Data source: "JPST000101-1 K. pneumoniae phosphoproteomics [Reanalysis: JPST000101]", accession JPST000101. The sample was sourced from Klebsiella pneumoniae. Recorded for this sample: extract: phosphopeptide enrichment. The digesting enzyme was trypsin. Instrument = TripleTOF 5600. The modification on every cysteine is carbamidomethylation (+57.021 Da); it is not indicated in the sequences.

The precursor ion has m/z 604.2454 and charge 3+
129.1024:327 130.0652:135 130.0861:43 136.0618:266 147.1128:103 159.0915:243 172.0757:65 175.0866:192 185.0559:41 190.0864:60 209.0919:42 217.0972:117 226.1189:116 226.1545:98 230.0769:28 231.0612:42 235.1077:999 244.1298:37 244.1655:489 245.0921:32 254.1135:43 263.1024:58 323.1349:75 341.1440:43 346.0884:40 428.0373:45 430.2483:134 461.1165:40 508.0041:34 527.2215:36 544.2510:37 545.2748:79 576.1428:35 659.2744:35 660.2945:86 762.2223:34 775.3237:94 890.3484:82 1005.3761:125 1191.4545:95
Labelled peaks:
| m/z | ion |
|---|---|
| 129.1024 | y1-H2O |
| 130.0861 | y1-NH3 |
| 147.1128 | y1 |
| 159.0915 | imm(W) |
| 226.1545 | y2-H2O |
| 230.0769 | internal-ND |
| 231.0612 | internal-DD |
| 235.1077 | a2 |
| 244.1298 | internal-DK |
| 244.1655 | y2 |
| 245.0921 | b2-H2O |
| 263.1024 | b2 |
| 346.0884 | internal-DDD |
| 430.2483 | y3 |
| 461.1165 | internal-DDDD |
| 544.2510 | internal-NDKW |
| 545.2748 | y4 |
| 660.2945 | y5 |
| 775.3237 | y6 |
| 890.3484 | y7 |
| 1005.3761 | y8 |
| 1191.4545 | y9 |
Possible peptides:
1. DFNDKWDDDDDWPK [99%]
Mods: none
Bond coverage: 10 of 13
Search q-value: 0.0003
Measured neutral mass: 1809.714 Da
Order taken from the database: D1-F2, N3-K5